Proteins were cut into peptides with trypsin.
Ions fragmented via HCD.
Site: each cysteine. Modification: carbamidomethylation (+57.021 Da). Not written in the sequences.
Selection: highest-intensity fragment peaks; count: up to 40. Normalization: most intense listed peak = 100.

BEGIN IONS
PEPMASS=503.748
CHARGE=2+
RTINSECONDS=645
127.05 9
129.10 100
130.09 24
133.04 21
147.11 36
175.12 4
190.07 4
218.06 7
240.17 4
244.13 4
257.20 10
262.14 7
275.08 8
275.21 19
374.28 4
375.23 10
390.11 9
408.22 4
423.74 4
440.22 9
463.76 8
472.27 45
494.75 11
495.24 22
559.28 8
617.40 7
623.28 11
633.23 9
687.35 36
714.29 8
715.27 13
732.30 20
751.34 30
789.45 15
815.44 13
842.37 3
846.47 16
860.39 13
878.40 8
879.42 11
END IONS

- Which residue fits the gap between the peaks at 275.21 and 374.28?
  gap=99.07; residue=valine (V); residue mass=99.07

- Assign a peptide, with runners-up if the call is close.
  CGGDDKVKK
How sure: 90%
Not ruled out: none found

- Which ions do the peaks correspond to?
  129.10 is y1-H2O | 147.11 is y1 | 130.09 is y1-NH3 | 495.24 is prec-NH3++ | 133.04 is a1 | 732.30 is b7 | 275.21 is y2 | 846.47 is y8 | 789.45 is y7 | 715.27 is b7-NH3 | 860.39 is b8 | 494.75 is prec-H2O++ | 257.20 is y2-H2O | 390.11 is b4 | 633.23 is b6 | 275.08 is b3 | 714.29 is b7-H2O | 218.06 is b2 | 617.40 is y5 | 423.74 is y8++ | 374.28 is y3 | 244.13 is internal DK | 190.07 is a2 | 842.37 is b8-H2O